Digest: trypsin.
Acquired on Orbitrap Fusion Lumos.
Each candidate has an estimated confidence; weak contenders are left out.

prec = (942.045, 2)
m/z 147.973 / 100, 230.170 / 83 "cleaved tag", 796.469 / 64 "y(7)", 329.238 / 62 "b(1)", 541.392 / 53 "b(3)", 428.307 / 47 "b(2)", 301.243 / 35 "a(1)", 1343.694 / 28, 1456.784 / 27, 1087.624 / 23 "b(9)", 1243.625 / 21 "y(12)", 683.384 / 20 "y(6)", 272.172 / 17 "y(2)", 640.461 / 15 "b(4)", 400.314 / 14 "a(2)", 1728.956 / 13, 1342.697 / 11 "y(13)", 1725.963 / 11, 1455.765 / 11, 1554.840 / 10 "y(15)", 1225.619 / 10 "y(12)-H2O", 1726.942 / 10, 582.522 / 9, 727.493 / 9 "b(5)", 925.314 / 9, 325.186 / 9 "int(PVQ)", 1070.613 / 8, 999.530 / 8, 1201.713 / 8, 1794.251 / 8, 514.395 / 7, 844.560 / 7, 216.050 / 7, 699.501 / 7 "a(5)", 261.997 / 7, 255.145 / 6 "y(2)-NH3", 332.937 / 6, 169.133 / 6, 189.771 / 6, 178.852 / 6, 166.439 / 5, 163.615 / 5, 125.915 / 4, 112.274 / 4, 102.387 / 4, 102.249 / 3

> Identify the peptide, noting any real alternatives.
(tmt)-VVLVSSASDIPVQSPR
Confidence: 99%
Runners-up: nothing close

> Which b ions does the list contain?
b1, b2, b3, b4, b5 and b9.

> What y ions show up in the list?
y2, y6, y7, y12, y13 and y15.